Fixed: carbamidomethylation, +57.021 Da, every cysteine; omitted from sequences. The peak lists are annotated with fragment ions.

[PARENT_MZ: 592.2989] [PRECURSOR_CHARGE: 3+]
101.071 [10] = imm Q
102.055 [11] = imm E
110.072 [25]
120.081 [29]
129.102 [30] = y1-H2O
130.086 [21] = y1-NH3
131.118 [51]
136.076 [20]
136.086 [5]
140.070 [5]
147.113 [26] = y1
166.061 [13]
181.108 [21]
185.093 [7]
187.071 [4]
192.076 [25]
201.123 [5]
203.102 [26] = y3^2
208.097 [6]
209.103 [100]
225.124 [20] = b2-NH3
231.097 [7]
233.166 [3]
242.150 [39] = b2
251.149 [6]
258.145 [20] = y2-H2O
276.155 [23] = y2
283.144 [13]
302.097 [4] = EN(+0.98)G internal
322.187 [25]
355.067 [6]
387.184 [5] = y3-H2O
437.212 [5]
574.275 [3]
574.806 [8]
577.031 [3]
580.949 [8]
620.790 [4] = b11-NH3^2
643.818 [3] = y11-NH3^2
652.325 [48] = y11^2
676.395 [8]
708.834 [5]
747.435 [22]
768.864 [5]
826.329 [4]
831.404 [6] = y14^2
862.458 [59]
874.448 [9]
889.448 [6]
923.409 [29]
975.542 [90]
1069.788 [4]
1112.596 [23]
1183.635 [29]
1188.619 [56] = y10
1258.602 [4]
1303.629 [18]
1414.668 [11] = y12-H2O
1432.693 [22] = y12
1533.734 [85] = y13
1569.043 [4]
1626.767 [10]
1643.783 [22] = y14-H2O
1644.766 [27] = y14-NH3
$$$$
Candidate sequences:
#1 LQTEN(+0.98)GELSRQLEEK | 99%
Theoretical neutral mass: 1773.8745 Da

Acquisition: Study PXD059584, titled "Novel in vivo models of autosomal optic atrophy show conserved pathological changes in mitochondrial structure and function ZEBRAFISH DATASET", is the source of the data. Organism: Danio rerio. Experimental condition: material: larval heads. Digestion protease: trypsin. Mass spectrometer: Q Exactive. Processing: isotope clusters collapsed and converted to charge 1; other peaks left as measured.